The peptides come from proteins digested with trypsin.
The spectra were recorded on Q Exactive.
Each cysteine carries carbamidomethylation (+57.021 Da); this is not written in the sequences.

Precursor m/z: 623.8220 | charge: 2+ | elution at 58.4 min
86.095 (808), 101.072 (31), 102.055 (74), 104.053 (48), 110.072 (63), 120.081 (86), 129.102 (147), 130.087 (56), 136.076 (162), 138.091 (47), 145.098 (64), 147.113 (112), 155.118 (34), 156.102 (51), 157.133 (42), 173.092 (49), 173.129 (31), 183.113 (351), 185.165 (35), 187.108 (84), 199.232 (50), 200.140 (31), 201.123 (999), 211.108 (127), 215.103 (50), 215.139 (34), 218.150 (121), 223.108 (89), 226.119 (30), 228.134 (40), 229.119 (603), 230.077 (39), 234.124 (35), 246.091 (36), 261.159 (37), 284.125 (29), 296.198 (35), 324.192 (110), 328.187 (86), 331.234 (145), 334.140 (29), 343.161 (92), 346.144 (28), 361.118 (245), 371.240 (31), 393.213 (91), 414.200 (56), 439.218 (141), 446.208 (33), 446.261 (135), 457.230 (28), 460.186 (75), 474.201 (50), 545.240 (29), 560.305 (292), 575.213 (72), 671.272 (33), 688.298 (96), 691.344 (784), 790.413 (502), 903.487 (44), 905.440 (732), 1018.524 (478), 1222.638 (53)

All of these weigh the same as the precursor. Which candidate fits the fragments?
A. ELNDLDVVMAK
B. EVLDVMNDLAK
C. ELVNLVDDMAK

B
Series b and y, matched ions: 2 for A, 11 for B and 3 for C.

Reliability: 0.99
Labelled peaks: 201.123 (a2); 86.095 (immonium L/I); 691.344 (y6); 905.440 (y8); 229.119 (b2); 790.413 (y7); 1018.524 (y9); 560.305 (y5); 361.118 (internal MND); 129.102 (y1-18); 331.234 (y3); 439.218 (b4-18); 446.261 (y4); 211.108 (b2-18); 218.150 (y2); 147.113 (y1); 324.192 (b3-18); 343.161 (internal NDL); 328.187 (internal VLD); 187.108 (internal DV-28); 460.186 (internal DVMN); 102.055 (a1); 414.200 (internal NDLA); 130.087 (y1-17); 215.103 (internal DV); 474.201 (internal MNDL); 104.053 (immonium M); 230.077 (internal ND); 246.091 (internal MN); 200.140 (y2-18); 346.144 (internal DVM); 457.230 (b4)